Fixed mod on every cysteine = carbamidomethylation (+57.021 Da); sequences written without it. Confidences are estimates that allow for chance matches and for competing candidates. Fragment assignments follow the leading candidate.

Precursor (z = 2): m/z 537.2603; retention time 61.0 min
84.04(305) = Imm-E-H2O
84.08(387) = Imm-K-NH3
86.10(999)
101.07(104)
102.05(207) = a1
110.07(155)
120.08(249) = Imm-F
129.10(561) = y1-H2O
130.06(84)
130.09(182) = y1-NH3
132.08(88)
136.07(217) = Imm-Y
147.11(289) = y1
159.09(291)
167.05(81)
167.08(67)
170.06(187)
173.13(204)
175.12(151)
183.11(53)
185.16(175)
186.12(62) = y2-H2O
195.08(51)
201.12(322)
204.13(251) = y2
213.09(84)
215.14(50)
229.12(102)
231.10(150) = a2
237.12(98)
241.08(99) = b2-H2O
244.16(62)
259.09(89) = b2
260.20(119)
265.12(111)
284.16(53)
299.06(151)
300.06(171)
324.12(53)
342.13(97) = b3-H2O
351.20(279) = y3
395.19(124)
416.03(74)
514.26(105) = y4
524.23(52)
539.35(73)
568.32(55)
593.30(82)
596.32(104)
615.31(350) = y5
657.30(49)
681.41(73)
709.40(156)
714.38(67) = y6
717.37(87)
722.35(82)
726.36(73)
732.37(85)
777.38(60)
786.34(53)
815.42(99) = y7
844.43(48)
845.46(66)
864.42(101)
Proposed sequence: EETVTYFGK, probability 0.99
Molecular formula: C49H72N10O17; Calculated monoisotopic mass: 1072.5077 Da; Share of listed intensity explained: 42%; Cleavages seen: 7 of 8; From protein: Essential for reactive oxygen species protein (MEDL_54999, A0A8S3UAG5); Position in protein: 149-157; Taxon: Mytilus edulis; Precursor neutral mass: 1072.506 Da

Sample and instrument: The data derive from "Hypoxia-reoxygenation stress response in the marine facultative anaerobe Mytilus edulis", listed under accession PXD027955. The biological source of the sample is Mytilus edulis. Sample conditions: material: digestive gland mitochondria; extract: phosphoprotein enrichment; treatment: hypoxia-reoxygenation (10 min anoxia, 15 min reoxygenation). Enzymatic digestion was performed using trypsin. The peptides were measured on Q Exactive.